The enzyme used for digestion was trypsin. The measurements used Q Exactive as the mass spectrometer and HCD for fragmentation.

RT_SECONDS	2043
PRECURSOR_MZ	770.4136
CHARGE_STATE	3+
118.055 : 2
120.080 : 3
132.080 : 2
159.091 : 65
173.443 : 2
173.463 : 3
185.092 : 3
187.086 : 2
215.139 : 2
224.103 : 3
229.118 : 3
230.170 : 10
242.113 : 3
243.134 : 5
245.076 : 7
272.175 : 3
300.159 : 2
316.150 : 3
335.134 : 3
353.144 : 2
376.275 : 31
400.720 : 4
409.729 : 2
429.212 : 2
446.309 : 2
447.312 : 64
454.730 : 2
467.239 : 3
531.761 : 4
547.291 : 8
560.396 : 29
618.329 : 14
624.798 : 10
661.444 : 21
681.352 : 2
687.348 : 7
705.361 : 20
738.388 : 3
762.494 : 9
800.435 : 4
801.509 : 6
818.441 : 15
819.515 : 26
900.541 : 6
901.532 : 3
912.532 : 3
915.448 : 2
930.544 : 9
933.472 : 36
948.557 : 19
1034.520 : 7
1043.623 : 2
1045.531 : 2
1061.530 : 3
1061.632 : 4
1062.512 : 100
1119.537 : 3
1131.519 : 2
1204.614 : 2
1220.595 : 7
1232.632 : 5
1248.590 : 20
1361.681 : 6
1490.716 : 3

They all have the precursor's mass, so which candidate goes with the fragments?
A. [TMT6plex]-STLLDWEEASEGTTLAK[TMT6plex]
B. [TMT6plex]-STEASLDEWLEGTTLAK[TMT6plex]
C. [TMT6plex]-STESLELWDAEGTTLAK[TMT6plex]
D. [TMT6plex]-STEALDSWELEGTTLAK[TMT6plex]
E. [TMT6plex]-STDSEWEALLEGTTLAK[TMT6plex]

Option B, [TMT6plex]-STEASLDEWLEGTTLAK[TMT6plex]. For the b and y ions, the match counts are 10 for A, 17 for B, 10 for C, 15 for D and 11 for E.

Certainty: firm
Annotation: 1062.512 (b8) | 159.091 (imm W) | 447.312 (y2) | 933.472 (b7) | 376.275 (y1) | 560.396 (y3) | 819.515 (y6) | 661.444 (y4) | 705.361 (b5) | 1248.590 (b9) | 948.557 (y7) | 818.441 (b6) | 618.329 (b4) | 230.170 (tag ion) | 930.544 (y7-H2O) | 762.494 (y5) | 547.291 (b3) | 1034.520 (a8) | 1220.595 (a9) | 687.348 (b5-H2O) | 245.076 (int DE) | 801.509 (y6-H2O) | 1361.681 (b10) | 243.134 (int LE) | 1061.632 (y8) | 800.435 (b6-H2O) | 229.118 (int LD) | 1490.716 (b11) | 316.150 (int SLD) | 215.139 (int TL) | 429.212 (int EWL) | 1043.623 (y8-H2O)